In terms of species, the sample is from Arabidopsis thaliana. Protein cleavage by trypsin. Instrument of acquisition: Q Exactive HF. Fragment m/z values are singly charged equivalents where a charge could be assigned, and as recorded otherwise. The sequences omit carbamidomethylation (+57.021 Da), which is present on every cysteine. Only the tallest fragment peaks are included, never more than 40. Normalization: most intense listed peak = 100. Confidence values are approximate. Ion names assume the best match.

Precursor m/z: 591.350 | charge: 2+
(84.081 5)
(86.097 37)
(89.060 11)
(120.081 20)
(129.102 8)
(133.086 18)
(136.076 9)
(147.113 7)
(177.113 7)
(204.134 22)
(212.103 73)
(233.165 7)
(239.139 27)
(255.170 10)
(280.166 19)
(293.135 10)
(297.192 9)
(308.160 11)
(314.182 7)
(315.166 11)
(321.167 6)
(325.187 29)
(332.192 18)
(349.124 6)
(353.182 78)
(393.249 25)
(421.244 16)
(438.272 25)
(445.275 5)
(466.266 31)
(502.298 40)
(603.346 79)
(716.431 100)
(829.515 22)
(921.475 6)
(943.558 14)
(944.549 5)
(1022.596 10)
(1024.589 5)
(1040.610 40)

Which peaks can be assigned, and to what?
m/z 84.081: K-NH3 immonium
m/z 86.097: L/I immonium
m/z 129.102: y1-H2O
m/z 147.113: y1
m/z 204.134: y2
m/z 212.103: int PN
m/z 239.139: b2
m/z 314.182: y3-H2O
m/z 315.166: y3-NH3
m/z 325.187: a3
m/z 332.192: y3
m/z 353.182: b3
m/z 438.272: a4
m/z 445.275: y4
m/z 466.266: b4
m/z 502.298: y5
m/z 603.346: y6
m/z 716.431: y7
m/z 829.515: y8
m/z 943.558: y9
m/z 1022.596: y10-H2O
m/z 1040.610: y10

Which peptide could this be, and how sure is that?
[+27.9949]-LPNILTGLQGK 90%

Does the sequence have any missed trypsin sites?
There are none.

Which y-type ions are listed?
y1, y2, y3, y4, y5, y6, y7, y8, y9 and y10.